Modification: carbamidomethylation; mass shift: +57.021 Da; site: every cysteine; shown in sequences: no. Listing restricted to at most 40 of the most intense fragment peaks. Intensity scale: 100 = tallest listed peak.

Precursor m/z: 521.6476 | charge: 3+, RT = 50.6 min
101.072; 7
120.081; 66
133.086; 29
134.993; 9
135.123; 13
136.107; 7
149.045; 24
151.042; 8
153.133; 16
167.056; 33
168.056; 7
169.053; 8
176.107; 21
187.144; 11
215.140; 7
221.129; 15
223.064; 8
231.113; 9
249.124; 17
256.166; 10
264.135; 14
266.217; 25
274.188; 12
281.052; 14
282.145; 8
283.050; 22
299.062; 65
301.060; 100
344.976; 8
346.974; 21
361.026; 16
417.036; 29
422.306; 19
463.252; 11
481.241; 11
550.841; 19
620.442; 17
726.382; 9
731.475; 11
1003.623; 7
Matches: {"FTITPPSAQVVGVLK(+6.02)": "99%"}
Mods: a heavy SILAC label on K15 | Molecular formula: C67[13C]6H121N17O20 | Error: +2.2 ppm | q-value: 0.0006 | Protein: F-actin-capping protein subunit alpha-1 (Capza1, P47753) | Location: 179-193 | Taxon: Mus musculus | Precursor neutral mass: 1561.921 Da
Peak assignments: imm F at 120.08; y2 at 266.22; y4 at 422.31; y11++ at 550.84; b2 at 249.12; y6 at 620.44; y1 at 153.13; a2 at 221.13; internal PPS-H2O at 264.14; y1-H2O at 135.12; b4 at 463.25; y7-NH3 at 731.48; internal PPSAQ at 481.24; internal VVG at 256.17; b7-H2O at 726.38; b2-H2O at 231.11; internal PPS at 282.15; y1-NH3 at 136.11; imm Q at 101.07; y10 at 1003.62

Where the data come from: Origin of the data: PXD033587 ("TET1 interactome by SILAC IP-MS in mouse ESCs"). organism=Mus musculus. Recorded for this sample: material: embryonic stem cells; silac mix: Tet1 FLAG IP (light) vs empty vector IP (heavy). Peptides were produced with trypsin as the protease. Instrument: LTQ Orbitrap Velos (fragmentation by HCD).